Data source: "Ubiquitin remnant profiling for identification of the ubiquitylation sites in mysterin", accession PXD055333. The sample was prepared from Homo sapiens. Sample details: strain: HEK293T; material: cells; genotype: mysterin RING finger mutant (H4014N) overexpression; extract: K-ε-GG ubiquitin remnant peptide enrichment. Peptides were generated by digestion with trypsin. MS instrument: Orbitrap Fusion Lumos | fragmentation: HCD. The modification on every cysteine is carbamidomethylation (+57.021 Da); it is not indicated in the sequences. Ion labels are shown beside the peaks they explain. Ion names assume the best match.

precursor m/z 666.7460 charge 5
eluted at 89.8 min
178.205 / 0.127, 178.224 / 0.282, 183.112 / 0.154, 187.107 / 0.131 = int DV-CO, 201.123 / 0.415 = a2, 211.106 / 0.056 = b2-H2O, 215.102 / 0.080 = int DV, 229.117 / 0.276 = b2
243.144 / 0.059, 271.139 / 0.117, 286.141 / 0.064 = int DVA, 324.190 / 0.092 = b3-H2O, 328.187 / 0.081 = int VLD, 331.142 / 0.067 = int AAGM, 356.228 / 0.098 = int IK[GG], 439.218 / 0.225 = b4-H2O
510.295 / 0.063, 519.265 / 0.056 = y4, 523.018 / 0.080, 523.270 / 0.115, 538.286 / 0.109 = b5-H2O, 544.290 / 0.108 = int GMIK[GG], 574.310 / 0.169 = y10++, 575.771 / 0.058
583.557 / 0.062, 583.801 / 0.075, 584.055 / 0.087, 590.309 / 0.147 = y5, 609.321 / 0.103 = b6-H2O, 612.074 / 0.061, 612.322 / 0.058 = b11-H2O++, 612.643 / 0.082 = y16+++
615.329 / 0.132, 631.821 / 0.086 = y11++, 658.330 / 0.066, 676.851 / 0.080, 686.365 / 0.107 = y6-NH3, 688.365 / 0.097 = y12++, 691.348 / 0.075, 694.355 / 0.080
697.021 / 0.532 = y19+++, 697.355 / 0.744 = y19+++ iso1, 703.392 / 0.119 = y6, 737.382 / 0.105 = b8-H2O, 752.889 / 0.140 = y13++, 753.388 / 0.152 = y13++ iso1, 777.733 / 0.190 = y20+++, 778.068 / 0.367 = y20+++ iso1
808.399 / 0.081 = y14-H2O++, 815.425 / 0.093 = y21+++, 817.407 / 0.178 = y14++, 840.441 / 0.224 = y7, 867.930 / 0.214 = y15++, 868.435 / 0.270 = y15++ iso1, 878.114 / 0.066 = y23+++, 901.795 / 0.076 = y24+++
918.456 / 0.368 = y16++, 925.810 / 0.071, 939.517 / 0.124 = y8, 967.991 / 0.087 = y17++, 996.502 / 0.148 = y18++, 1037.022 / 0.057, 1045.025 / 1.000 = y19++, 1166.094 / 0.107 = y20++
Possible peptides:
1. EVLDVAAGMIK[GG]PGVTTEEIDHAVHLACIAR | 99%
PTMs: a diglycine remnant of ubiquitin on K11
Chemical formula: C143H237N41O46S2
Error: +0.9 ppm
Intensity explained: 81%
Bonds covered: 20 of 29
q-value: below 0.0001
From protein: Methionine aminopeptidase 1 (METAP1, P53582)
Protein positions: 148-177
Taxon: Homo sapiens
Precursor neutral mass: 3328.694 Da
Order not fixed by the main ion series: E1-V2, L3-A6, G8-M9, H21-A22, C27-R30